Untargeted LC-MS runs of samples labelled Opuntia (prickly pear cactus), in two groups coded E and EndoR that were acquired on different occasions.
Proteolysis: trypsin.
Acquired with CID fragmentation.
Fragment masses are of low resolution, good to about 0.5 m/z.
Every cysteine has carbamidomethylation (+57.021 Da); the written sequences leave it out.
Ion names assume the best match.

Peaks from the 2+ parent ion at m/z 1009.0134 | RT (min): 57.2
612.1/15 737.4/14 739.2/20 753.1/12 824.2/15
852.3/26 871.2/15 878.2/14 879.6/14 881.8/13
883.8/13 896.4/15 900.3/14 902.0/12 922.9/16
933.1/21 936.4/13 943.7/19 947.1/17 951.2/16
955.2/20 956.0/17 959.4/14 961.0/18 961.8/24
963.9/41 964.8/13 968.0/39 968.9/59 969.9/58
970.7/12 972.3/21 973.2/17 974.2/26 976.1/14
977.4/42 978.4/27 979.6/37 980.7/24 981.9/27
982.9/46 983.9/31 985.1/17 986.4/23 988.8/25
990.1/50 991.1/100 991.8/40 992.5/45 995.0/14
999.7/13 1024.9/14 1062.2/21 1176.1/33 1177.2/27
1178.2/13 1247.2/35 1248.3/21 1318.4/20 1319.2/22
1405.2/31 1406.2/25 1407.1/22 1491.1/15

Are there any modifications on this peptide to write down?
No, there is none to report.

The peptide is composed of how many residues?
Number of residues: 18.

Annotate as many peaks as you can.
739.2  y6
902.0  y7
1062.2  y8
1176.1  y9
1247.2  y10
1318.4  y11
1405.2  y12
852.3  y15++
612.1  b6
955.2  b10
753.1  b8-NH3
824.2  b9-NH3
999.7  precursor-H2O++
1177.2  y9 isotope
1248.3  y10 isotope
1406.2  y12 isotope

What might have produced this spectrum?
SLIANLSAANCYNVEHLK
Confidence in the match: 99%

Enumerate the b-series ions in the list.
b6 and b10.

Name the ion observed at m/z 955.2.
The signal at m/z 955.2 corresponds to b10, namely the first 10 residues (SLIANLSAAN), charge 1+.

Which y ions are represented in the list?
y6, y7, y8, y9, y10, y11, y12 and y15.

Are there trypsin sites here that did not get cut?
No.